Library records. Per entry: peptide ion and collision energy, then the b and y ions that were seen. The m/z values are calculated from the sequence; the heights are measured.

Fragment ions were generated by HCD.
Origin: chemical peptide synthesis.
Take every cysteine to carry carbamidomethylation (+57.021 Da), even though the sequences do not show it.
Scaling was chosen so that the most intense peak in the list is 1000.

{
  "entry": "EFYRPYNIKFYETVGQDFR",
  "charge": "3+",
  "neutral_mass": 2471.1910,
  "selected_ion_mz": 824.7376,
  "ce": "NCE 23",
  "productMz": [175.119, 322.187, 440.182, 542.267, 565.273, 596.283, 622.294, 631.296, 679.848, 695.344, 721.363, 751.886, 761.380, 822.410, 856.399, 876.425, 925.959, 938.965, 951.453, 954.470, 970.442, 1018.499, 1076.013, 1083.526, 1114.516, 1211.621, 1261.585, 1389.680],
  "abundance": [82, 1000, 54, 47, 125, 117, 662, 70, 572, 171, 266, 64, 237, 544, 103, 121, 189, 72, 424, 54, 236, 89, 963, 604, 452, 223, 466, 53],
  "ion": ["y1", "y2", "b3", "b8(2+)", "y4", "b4", "y5", "y10(2+)", "b10(2+)", "y11(2+)", "y6", "y12(2+)", "b11(2+)", "y7", "b6", "b13(2+)", "b14(2+)", "y15(2+)", "y8", "b15(2+)", "b7", "b16(2+)", "b17(2+)", "b8", "y9", "b9", "y10", "y11"]
}

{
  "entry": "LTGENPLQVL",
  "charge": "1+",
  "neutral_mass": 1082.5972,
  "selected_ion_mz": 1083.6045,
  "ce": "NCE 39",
  "productMz": [132.102, 215.139, 231.170, 272.160, 359.229, 401.203, 515.246, 569.366, 612.299, 725.383, 853.441],
  "abundance": [806, 1000, 140, 208, 292, 711, 870, 228, 801, 284, 86],
  "ion": ["y1", "b2", "y2", "b3", "y3", "b4", "b5", "y5", "b6", "b7", "b8"]
}

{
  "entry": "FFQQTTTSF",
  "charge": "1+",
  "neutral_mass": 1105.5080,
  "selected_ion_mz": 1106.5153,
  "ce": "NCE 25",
  "productMz": [253.118, 295.144, 354.166, 423.203, 455.214, 551.261, 556.261, 652.309, 684.320, 753.357, 812.378, 854.404, 941.436, 959.447],
  "abundance": [41, 210, 73, 696, 67, 679, 127, 1000, 358, 350, 289, 363, 264, 51],
  "ion": ["y2", "b2", "y3", "b3", "y4", "b4", "y5", "b5", "y6", "b6", "y7", "b7", "b8", "y8"]
}

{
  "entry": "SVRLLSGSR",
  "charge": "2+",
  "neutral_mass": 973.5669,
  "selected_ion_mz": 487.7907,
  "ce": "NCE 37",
  "productMz": [175.119, 187.108, 262.151, 319.172, 343.209, 357.219, 394.741, 406.204, 444.275, 456.293, 519.289, 569.377, 632.373, 656.409, 713.430, 788.474, 800.462],
  "abundance": [623, 851, 44, 135, 362, 13, 146, 547, 76, 125, 752, 207, 1000, 147, 285, 22, 229],
  "ion": ["y1", "b2", "y2", "y3", "b3", "b7(2+)", "y7(2+)", "y4", "y8(2+)", "b4", "y5", "b5", "y6", "b6", "b7", "y7", "b8"]
}

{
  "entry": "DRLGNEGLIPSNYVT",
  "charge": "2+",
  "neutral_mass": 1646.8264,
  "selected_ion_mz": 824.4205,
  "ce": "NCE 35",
  "productMz": [120.066, 219.134, 272.135, 371.678, 382.197, 385.219, 428.220, 442.241, 484.762, 556.284, 680.325, 685.326, 715.357, 742.348, 855.432, 968.516, 1152.601, 1266.644, 1429.707],
  "abundance": [21, 88, 41, 14, 5, 10, 14, 12, 6, 34, 70, 108, 33, 148, 608, 1000, 48, 254, 43],
  "ion": ["y1", "y2", "b2", "b7(2+)", "y3", "b3", "b8(2+)", "b4", "b9(2+)", "b5", "y6", "b6", "b13(2+)", "b7", "b8", "b9", "b11", "b12", "b13"]
}

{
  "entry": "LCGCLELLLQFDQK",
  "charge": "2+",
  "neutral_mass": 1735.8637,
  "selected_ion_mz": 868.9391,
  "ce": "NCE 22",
  "productMz": [147.113, 274.122, 275.171, 331.143, 390.198, 491.174, 537.267, 604.258, 665.325, 703.871, 732.382, 733.301, 778.409, 812.397, 846.385, 891.493, 959.469, 1004.578, 1072.553, 1133.620, 1200.612, 1246.704, 1347.680, 1406.735, 1462.707, 1463.756, 1590.766],
  "abundance": [108, 573, 276, 123, 331, 282, 625, 235, 790, 9, 75, 379, 1000, 431, 522, 672, 702, 560, 459, 614, 288, 316, 136, 106, 191, 843, 68],
  "ion": ["y1", "b2", "y2", "b3", "y3", "b4", "y4", "b5", "y5", "y11(2+)", "y12(2+)", "b6", "y6", "y13(2+)", "b7", "y7", "b8", "y8", "b9", "y9", "b10", "y10", "b11", "y11", "b12", "y12", "b13"]
}

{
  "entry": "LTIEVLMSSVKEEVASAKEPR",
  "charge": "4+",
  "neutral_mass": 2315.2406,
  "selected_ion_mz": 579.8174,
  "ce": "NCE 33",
  "productMz": [175.119, 215.139, 265.158, 272.172, 379.711, 401.214, 429.246, 457.266, 506.270, 529.309, 549.951, 556.334, 558.288, 587.645, 600.346, 601.347, 620.668, 622.336, 663.682, 671.870, 687.378, 701.377, 715.386, 730.389, 735.059, 758.416, 758.902, 824.422, 857.484, 880.964, 930.498, 986.527, 995.020, 1115.569, 1243.664],
  "abundance": [52, 1000, 48, 668, 92, 96, 47, 50, 141, 117, 152, 195, 42, 426, 106, 31, 438, 149, 372, 114, 220, 420, 280, 30, 161, 285, 858, 906, 98, 862, 416, 147, 472, 134, 73],
  "ion": ["y1", "b2", "y4(2+)", "y2", "y7(2+)", "y3", "y8(2+)", "b4", "y14(3+)", "y4", "y15(3+)", "b5", "y10(2+)", "y16(3+)", "y5", "b11(2+)", "y17(3+)", "y11(2+)", "y18(3+)", "y12(2+)", "y6", "y19(3+)", "y13(2+)", "b13(2+)", "y20(3+)", "y7", "y14(2+)", "y15(2+)", "y8", "y16(2+)", "y17(2+)", "y9", "y18(2+)", "y10", "y11"]
}

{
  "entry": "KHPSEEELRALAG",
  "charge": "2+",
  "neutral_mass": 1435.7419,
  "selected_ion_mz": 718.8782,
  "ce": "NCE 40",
  "productMz": [147.076, 266.161, 487.299, 600.383, 729.425, 858.468, 987.511, 1074.543, 1171.595],
  "abundance": [19, 166, 39, 214, 96, 108, 82, 192, 1000],
  "ion": ["y2", "b2", "y5", "y6", "y7", "y8", "y9", "y10", "y11"]
}

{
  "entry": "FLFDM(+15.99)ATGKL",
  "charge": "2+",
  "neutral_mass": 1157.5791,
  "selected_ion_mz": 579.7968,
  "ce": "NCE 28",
  "productMz": [132.102, 260.197, 261.160, 317.218, 318.673, 376.186, 408.228, 418.266, 449.721, 489.303, 506.263, 514.250, 523.255, 636.339, 670.291, 741.328, 751.365, 842.375, 898.434, 1011.518, 1027.492],
  "abundance": [24, 38, 461, 86, 7, 21, 26, 79, 153, 74, 63, 15, 29, 115, 10, 15, 266, 18, 1000, 100, 10],
  "ion": ["y1", "y2", "b2", "y3", "y6(2+)", "y7(2+)", "b3", "y4", "y8(2+)", "y5", "y9(2+)", "b9(2+)", "b4", "y6", "b5", "b6", "y7", "b7", "y8", "y9", "b9"]
}

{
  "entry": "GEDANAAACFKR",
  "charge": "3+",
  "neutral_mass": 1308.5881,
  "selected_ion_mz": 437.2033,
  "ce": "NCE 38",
  "productMz": [175.119, 187.071, 302.098, 303.214, 305.660, 341.179, 376.697, 412.216, 450.282, 469.237, 610.313, 681.350, 752.387, 823.424, 937.467],
  "abundance": [562, 791, 152, 106, 146, 260, 163, 128, 325, 24, 562, 1000, 853, 429, 145],
  "ion": ["y1", "b2", "b3", "y2", "y4(2+)", "y5(2+)", "y6(2+)", "y7(2+)", "y3", "y8(2+)", "y4", "y5", "y6", "y7", "y8"]
}